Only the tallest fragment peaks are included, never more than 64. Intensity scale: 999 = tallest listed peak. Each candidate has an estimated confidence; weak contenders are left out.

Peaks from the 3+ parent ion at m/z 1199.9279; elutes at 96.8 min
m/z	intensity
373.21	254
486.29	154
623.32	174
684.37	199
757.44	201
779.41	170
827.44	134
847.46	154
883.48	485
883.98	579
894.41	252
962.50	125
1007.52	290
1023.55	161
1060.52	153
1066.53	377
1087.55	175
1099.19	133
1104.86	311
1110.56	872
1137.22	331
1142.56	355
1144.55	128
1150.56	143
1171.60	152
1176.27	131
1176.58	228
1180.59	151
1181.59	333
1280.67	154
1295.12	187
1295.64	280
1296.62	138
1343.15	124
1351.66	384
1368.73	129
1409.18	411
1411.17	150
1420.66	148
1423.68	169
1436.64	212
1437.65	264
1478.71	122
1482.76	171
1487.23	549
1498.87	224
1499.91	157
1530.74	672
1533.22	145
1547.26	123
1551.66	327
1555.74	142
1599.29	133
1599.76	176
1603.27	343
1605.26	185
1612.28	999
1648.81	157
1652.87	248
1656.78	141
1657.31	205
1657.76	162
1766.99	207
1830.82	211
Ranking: {"AVIDHSGVDITWEYEDIGLDCLKEHGTLLPEK as its M+2 isotope": "firm"}
Modified residues: none | Molecular formula: C160H247N39O53S | Observed mass: 3596.762 Da (M+2 peak)
Explained peaks:
373.21	254	y3
486.29	154	y4
623.32	174	b6
684.37	199	y12^2+
757.44	201	y7
779.41	170	b8
827.44	134	n/a
847.46	154	n/a
883.48	485	y16^2+
883.98	579	y16^2+ isotope
894.41	252	n/a
962.50	125	n/a
1007.52	290	b10
1023.55	161	y9
1060.52	153	n/a
1066.53	377	n/a
1087.55	175	n/a
1099.19	133	n/a
1104.86	311	y29^3+
1110.56	872	n/a
1137.22	331	n/a
1142.56	355	y20-H2O^2+
1144.55	128	n/a
1150.56	143	n/a
1171.60	152	n/a
1176.27	131	n/a
1176.58	228	n/a
1180.59	151	n/a
1181.59	333	n/a
1280.67	154	n/a
1295.12	187	y22^2+
1295.64	280	n/a
1296.62	138	n/a
1343.15	124	y23-NH3^2+
1351.66	384	y23^2+
1368.73	129	n/a
1409.18	411	y24^2+
1411.17	150	b25-H2O^2+
1420.66	148	n/a
1423.68	169	b13
1436.64	212	n/a
1437.65	264	n/a
1478.71	122	y26-NH3^2+
1482.76	171	y13
1487.23	549	y26^2+
1498.87	224	n/a
1499.91	157	n/a
1530.74	672	y27^2+
1533.22	145	n/a
1547.26	123	n/a
1551.66	327	n/a
1555.74	142	b28^2+
1599.29	133	y28^2+
1599.76	176	n/a
1603.27	343	b29-H2O^2+
1605.26	185	n/a
1612.28	999	b29^2+
1648.81	157	n/a
1652.87	248	y15
1656.78	141	y29^2+
1657.31	205	n/a
1657.76	162	n/a
1766.99	207	n/a
1830.82	211	b16

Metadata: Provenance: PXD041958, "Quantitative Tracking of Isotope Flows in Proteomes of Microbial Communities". Cleavage enzyme: trypsin. Fragment spectra were generated by CID and measured on LTQ Orbitrap Velos.